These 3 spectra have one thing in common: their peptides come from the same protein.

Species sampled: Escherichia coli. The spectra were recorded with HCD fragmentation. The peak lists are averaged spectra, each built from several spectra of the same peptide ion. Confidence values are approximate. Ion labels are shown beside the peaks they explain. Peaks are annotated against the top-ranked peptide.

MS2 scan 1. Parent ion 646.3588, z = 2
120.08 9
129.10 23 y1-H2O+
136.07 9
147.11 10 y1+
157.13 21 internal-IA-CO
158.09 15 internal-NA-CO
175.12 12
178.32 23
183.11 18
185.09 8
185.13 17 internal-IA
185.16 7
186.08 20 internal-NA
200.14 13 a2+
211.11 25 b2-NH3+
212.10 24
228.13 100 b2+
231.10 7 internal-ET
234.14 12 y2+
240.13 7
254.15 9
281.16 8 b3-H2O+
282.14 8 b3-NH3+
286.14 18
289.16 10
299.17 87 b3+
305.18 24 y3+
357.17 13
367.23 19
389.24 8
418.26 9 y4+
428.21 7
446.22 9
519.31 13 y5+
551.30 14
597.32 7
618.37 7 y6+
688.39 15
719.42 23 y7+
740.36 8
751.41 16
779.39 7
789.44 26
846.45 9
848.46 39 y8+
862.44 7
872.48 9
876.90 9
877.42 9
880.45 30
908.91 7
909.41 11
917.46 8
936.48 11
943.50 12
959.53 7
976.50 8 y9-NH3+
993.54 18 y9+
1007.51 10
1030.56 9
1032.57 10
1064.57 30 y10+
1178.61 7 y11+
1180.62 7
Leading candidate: INAL[+31.9898]ETVTIASK
Assignment confidence: 0.99

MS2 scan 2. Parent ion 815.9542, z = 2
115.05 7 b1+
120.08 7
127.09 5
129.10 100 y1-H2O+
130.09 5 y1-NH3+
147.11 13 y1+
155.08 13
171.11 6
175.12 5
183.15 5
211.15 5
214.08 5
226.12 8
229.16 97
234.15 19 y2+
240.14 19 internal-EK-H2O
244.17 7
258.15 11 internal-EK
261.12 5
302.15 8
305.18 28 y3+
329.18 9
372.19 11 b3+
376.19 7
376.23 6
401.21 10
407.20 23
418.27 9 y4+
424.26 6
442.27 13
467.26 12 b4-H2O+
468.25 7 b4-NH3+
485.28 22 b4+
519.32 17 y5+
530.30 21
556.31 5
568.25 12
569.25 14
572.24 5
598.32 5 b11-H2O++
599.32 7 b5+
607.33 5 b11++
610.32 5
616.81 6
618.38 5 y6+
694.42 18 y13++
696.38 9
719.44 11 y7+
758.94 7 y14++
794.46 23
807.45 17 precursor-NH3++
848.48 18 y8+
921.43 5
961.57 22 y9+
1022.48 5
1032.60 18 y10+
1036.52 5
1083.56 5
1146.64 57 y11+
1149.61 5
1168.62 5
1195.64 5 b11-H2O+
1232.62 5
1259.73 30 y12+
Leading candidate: [+43.0058]-AEKINALETVTIASK
Assignment confidence: 0.99

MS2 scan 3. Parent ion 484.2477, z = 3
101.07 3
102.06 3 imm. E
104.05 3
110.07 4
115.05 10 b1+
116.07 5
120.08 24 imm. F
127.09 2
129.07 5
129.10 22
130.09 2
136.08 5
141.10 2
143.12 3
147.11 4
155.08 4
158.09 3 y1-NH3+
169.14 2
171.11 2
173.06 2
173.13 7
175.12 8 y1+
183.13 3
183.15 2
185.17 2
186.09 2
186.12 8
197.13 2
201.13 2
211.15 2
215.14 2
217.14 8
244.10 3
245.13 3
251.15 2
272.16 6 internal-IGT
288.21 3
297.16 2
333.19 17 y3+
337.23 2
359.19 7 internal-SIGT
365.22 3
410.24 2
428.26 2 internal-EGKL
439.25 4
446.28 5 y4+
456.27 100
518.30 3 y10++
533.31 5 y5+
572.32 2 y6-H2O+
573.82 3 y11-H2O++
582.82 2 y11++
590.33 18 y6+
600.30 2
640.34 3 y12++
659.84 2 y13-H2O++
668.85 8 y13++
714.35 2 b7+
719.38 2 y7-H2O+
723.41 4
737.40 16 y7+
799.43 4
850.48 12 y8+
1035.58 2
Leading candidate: [+43.0058]-AGDEGKLFGSIGTR
Assignment confidence: 0.98

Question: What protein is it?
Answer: Large ribosomal subunit protein bL9 (rplI, P0A7R1).

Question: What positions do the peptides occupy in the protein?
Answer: AEKINALETVTIASK (69-83), INALETVTIASK (72-83), AGDEGKLFGSIGTR (84-97).

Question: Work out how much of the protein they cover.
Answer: Sequence coverage: 29/149 residues, 19%.